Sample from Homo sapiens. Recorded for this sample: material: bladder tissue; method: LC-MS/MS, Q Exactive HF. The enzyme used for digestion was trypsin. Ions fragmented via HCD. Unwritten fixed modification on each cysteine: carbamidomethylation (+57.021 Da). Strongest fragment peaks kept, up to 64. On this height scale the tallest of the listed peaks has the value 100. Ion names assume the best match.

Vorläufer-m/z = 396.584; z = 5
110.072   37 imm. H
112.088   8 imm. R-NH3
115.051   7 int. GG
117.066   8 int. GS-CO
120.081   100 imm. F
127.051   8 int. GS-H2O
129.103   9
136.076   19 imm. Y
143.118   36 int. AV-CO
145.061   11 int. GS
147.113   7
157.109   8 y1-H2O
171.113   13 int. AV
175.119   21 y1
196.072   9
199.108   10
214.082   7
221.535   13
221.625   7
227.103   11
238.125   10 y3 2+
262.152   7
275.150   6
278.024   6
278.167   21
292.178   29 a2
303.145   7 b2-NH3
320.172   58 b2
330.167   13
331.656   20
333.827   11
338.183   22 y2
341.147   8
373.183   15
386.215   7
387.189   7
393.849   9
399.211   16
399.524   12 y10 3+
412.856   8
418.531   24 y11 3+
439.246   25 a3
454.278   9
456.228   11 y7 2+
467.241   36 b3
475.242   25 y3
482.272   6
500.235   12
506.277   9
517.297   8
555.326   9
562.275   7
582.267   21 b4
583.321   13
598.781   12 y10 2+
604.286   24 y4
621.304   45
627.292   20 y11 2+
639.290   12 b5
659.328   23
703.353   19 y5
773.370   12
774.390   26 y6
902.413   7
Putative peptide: RYFDGSGGNNHAVEHYR [very high, 99%]
Calculated monoisotopic mass: 1977.8830 Da | Intensity explained: 63% | Taxon: Homo sapiens